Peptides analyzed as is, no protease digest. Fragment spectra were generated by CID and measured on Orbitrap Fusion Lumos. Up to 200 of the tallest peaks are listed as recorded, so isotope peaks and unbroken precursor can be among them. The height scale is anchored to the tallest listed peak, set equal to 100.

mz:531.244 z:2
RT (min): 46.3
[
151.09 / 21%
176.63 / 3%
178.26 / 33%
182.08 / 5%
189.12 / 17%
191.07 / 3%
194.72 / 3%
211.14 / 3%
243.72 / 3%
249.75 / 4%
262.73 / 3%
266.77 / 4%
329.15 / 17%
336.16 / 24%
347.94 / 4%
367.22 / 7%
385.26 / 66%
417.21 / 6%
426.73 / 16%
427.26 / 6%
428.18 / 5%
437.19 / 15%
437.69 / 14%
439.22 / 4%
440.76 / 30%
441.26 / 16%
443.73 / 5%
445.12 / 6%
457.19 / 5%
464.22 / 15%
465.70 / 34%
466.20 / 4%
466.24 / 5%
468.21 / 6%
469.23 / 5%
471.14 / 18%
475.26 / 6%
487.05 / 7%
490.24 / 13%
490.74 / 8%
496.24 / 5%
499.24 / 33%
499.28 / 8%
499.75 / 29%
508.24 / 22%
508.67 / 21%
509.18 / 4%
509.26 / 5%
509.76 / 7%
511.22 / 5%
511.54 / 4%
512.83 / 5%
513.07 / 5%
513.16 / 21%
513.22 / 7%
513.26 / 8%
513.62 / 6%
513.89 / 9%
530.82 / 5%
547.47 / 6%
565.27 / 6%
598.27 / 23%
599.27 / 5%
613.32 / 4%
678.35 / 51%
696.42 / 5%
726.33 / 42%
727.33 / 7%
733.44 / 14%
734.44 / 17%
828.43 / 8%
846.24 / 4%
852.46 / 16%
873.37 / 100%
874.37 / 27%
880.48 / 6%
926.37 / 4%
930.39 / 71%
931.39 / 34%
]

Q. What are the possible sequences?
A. IPEEEQM(+15.99)GL (secure, 99%)

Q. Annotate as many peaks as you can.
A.
189.12  y2
211.14  b2
336.16  y3
464.22  y4
469.23  b4
499.24  parent-CH4SO²⁺
499.75  parent-CH4SO²⁺+i
598.27  b5
599.27  b5+i
726.33  b6
727.33  b6+i
873.37  b7
874.37  b7+i
930.39  b8
931.39  b8+i

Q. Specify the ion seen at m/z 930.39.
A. That peak, m/z 930.39, is b8: the first 8 residues (IPEEEQMG), charge 1+.

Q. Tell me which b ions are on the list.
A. b2, b4, b5, b6, b7 and b8.

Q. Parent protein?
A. Myosin-9 (MYH9, P35579), residues 331 to 339.

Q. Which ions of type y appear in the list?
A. y2, y3 and y4.